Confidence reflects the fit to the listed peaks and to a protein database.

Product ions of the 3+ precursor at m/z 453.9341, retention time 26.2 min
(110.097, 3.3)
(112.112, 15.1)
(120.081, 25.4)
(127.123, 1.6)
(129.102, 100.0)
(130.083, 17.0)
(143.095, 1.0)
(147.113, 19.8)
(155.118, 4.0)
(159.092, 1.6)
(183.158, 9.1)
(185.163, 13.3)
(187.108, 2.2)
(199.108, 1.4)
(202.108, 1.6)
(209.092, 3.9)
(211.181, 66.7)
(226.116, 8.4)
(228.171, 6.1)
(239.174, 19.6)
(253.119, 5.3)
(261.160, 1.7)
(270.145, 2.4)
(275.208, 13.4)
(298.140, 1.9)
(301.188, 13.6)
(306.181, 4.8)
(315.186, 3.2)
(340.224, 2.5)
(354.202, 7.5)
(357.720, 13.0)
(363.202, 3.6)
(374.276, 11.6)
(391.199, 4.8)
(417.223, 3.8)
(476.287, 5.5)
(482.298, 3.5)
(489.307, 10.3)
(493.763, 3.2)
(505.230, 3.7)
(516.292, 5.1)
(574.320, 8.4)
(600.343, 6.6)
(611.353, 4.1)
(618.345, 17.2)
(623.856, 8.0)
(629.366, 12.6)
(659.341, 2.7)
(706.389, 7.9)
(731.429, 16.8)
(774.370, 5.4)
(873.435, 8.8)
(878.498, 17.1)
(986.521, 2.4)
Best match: (+26)-LVDKFLEDVKK
Probability: 0.75
Also possible: something unlisted, 0.25
Assignments: y1-H2O (129.102) | a2 (211.181) | imm. F (120.081) | y1 (147.113) | b2 (239.174) | y5 (618.345) | y7 (878.498) | y6 (731.429) | a1 (112.112) | y2 (275.208) | b5 (629.366) | y3 (374.276) | y4 (489.307) | b3 (354.202) | int. VK (228.171) | int. DKF (391.199) | b5-H2O²⁺ (306.181) | b5-H2O (611.353) | int. FLED (505.230) | b4 (482.298) | b5²⁺ (315.186) | b8²⁺ (493.763) | b8 (986.521) | int. FL (261.160)

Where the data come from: Species of origin: Homo sapiens. Protease: trypsin. Data were collected on Orbitrap Exploris 480.